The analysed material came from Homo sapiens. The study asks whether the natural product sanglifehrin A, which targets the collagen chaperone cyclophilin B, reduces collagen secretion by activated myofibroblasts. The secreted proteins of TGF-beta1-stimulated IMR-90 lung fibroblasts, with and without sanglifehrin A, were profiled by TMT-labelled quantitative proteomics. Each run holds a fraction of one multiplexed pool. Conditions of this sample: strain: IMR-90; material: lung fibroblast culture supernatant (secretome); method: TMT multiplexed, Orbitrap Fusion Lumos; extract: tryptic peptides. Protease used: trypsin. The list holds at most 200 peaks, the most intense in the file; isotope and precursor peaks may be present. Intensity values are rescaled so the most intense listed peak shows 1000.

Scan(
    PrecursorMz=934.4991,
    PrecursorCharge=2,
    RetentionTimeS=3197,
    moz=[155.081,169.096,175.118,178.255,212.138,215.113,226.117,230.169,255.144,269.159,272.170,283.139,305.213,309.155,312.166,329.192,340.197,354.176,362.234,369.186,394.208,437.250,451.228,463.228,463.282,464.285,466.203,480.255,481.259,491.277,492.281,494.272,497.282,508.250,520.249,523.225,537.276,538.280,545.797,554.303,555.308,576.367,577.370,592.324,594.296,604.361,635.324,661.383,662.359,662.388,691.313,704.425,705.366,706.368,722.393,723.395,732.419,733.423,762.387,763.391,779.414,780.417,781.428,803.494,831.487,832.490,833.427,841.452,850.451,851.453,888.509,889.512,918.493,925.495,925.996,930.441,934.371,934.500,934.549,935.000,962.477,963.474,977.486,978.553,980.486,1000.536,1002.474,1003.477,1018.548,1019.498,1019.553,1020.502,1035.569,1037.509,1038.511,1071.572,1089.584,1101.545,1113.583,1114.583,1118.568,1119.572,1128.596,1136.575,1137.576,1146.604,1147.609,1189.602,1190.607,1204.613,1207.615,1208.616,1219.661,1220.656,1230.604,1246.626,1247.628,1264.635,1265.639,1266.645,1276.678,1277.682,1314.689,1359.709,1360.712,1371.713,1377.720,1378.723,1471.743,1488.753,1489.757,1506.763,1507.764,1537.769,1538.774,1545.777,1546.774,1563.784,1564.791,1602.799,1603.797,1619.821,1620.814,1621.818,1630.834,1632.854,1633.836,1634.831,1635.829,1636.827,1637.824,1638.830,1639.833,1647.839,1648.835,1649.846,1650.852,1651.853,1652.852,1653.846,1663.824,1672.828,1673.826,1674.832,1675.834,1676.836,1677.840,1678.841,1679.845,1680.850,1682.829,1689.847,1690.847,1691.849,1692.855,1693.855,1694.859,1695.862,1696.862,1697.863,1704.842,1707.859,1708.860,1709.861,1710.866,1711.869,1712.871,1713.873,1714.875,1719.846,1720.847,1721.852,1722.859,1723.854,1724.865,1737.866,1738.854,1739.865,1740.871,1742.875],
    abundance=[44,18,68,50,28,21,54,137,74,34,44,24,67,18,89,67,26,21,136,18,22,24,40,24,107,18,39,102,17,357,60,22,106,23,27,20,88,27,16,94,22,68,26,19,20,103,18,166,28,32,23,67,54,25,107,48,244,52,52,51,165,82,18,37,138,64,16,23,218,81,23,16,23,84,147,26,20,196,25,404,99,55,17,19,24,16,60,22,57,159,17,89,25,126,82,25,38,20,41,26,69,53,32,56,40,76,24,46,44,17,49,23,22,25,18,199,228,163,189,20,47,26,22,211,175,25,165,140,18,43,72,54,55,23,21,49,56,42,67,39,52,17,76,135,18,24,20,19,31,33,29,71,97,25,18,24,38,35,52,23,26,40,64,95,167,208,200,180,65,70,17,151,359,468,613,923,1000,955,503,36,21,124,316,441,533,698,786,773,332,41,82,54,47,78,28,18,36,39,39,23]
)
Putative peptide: no peptide assigned
Precursor neutral mass: 1866.984 Da